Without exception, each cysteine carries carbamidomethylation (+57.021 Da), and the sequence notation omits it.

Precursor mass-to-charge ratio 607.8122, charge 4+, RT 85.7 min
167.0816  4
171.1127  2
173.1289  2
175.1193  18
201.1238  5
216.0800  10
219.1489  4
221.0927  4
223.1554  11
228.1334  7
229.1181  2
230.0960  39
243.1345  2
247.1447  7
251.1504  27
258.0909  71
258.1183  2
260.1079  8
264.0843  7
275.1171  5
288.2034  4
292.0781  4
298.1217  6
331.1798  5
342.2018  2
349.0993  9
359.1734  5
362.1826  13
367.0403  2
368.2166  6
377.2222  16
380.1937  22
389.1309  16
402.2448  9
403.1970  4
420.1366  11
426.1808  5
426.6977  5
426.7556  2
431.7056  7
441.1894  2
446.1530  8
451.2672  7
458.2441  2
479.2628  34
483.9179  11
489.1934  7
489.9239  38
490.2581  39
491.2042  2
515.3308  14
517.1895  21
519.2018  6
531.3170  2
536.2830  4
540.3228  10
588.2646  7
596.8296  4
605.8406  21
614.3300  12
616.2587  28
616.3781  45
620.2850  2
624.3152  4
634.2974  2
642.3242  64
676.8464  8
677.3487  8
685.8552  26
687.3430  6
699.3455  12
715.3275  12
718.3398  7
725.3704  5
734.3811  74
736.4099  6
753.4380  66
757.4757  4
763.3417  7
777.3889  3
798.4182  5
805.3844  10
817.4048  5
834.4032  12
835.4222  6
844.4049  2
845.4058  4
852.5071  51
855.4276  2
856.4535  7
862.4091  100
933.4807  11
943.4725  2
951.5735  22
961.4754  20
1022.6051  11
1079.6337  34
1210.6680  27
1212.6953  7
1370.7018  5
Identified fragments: 175.1193 (y1); 288.2034 (y2); 402.2448 (y3); 515.3308 (y4); 616.3781 (y5); 753.4380 (y6); 377.2222 (y6²⁺); 852.5071 (y7); 426.7556 (y7²⁺); 951.5735 (y8); 1022.6051 (y9); 1079.6337 (y10); 540.3228 (y10²⁺); 1210.6680 (y11); 605.8406 (y11²⁺); 1370.7018 (y12); 685.8552 (y12²⁺); 734.3811 (y13²⁺); 489.9239 (y13³⁺); 251.1504 (b2); 380.1937 (b3); 479.2628 (b4); 642.3242 (b5); 805.3844 (b6); 403.1970 (b6²⁺); 862.4091 (b7); 431.7056 (b7²⁺); 961.4754 (b8); 736.4099 (y6-NH3); 368.2166 (y6-H2O²⁺); 531.3170 (y10-H2O²⁺); 596.8296 (y11-H2O²⁺); 676.8464 (y12-H2O²⁺); 677.3487 (y12-NH3²⁺); 725.3704 (y13-H2O²⁺); 362.1826 (b3-H2O); 624.3152 (b5-H2O); 844.4049 (b7-H2O); 943.4725 (b8-H2O); 223.1554 (a2); 451.2672 (a4); 614.3300 (a5); 777.3889 (a6); 933.4807 (a8); 171.1127 (internal-AV); 201.1238 (internal-EV-CO); 221.0927 (internal-YG); 228.1334 (internal-LN); 229.1181 (internal-EV); 230.0960 (internal-PC-CO); 243.1345 (internal-LE); 258.0909 (internal-PC); 260.1079 (internal-MGA); 264.0843 (internal-CM-CO); 292.0781 (internal-CM); 342.2018 (internal-LEV); 349.0993 (internal-CMG); 359.1734 (internal-MGAV); 389.1309 (internal-PCM); 420.1366 (internal-CMGA); 446.1530 (internal-PCMG); 517.1895 (internal-PCMGA); 616.2587 (internal-PCMGAV); 490.2581 (y13³⁺ M+1)
Proposed peptide: HLEVYYGVPCMGAVVHTLNLR
Match probability: 99%
Modified residues: only the fixed ones; Precursor error: +0.2 ppm; Bonds covered: 19 of 20; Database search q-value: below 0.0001; Neutral mass: 2427.220 Da; Order taken from the database: H1-L2

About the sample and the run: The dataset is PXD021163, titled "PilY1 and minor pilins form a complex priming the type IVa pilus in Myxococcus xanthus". The biological material was derived from Myxococcus xanthus DK 1622. Conditions of this sample: strain: DK1622 derivative. Cleaved with trypsin. Spectra from Q Exactive.